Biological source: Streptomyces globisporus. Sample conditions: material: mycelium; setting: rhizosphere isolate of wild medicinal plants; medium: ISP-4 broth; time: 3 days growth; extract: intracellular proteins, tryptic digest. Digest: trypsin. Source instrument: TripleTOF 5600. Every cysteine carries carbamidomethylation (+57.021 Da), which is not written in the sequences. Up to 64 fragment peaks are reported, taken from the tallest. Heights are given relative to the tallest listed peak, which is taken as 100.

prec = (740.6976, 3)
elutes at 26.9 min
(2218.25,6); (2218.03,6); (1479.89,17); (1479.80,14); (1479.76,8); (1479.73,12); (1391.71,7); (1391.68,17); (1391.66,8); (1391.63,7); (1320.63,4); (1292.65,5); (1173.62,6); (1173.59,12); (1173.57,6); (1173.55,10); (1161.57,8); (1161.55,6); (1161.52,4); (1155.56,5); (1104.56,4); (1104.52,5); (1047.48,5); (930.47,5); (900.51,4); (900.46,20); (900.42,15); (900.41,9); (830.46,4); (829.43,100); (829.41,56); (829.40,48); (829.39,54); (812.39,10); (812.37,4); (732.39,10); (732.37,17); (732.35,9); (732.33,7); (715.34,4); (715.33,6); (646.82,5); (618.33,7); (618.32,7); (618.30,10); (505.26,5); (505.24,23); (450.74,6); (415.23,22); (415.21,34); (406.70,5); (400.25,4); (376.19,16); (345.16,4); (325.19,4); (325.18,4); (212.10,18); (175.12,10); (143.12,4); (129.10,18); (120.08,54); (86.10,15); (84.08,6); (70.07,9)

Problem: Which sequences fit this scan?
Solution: TKGLSTGLGDEGGFAPNLESNR (99%)

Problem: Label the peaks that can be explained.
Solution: 70.07 immonium P, 86.10 immonium L/I, 120.08 immonium F, 175.12 y(1), 376.19 y(3), 400.25 b(4), 406.70 y(7)-NH3²⁺, 415.21 y(7)²⁺, 450.74 y(8)²⁺, 505.24 y(4), 618.32 y(5), 715.34 y(6)-NH3, 732.37 y(6), 812.39 y(7)-NH3, 829.41 y(7), 900.46 y(8), 1104.56 y(10), 1155.56 b(13)-H2O, 1161.57 y(11), 1173.57 b(13), 1292.65 a(14), 1320.63 b(14), 1391.68 b(15)